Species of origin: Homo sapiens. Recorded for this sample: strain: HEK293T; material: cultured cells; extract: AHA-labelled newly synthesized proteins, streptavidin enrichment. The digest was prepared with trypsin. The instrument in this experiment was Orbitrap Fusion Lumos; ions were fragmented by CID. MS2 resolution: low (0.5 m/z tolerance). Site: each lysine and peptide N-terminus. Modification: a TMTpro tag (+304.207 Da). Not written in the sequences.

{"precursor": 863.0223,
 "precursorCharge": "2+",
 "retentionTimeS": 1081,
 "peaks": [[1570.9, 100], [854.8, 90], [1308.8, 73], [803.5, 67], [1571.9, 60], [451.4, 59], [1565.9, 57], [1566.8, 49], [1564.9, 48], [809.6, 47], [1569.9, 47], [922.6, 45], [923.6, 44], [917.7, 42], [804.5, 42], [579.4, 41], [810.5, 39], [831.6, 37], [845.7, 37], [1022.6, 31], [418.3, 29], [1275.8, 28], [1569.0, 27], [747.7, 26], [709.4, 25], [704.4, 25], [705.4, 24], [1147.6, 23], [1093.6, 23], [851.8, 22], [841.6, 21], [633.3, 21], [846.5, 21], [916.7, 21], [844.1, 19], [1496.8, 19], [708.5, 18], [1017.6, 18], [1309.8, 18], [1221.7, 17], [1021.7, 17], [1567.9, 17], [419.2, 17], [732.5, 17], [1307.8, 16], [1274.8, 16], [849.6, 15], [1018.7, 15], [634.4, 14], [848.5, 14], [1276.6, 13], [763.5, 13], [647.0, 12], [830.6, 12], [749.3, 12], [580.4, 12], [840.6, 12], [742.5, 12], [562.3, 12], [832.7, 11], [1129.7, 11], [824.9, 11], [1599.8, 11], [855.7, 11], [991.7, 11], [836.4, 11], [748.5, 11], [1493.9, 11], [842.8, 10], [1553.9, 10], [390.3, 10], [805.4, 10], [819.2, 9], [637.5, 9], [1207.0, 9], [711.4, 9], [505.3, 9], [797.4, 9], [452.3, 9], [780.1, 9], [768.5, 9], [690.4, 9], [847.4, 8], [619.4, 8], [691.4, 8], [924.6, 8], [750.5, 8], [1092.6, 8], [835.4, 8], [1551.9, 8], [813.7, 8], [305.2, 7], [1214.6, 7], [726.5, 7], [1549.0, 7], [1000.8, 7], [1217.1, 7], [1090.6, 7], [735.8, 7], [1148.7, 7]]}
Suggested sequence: LSQAVLTEQK
Posterior probability: 0.99
Lower-ranked matches: none
Matched intensity: 26%; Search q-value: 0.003; Specificity: one end was not made by the enzyme
Fragment annotation:
- y1, 451.4
- y2, 579.4
- y3, 708.5
- y4, 809.6
- y5, 922.6
- y6, 1021.7
- y7, 1092.6
- y9, 1307.8
- b1, 418.3
- b2, 505.3
- b3, 633.3
- b4, 704.4
- b5, 803.5
- b6, 916.7
- b7, 1017.6
- b9, 1274.8
- y3-H2O, 690.4
- b7-NH3, 1000.8
- b8-NH3, 1129.7
- a1, 390.3
- y1 isotope, 452.3
- y2 isotope, 580.4
- b5 isotope, 804.5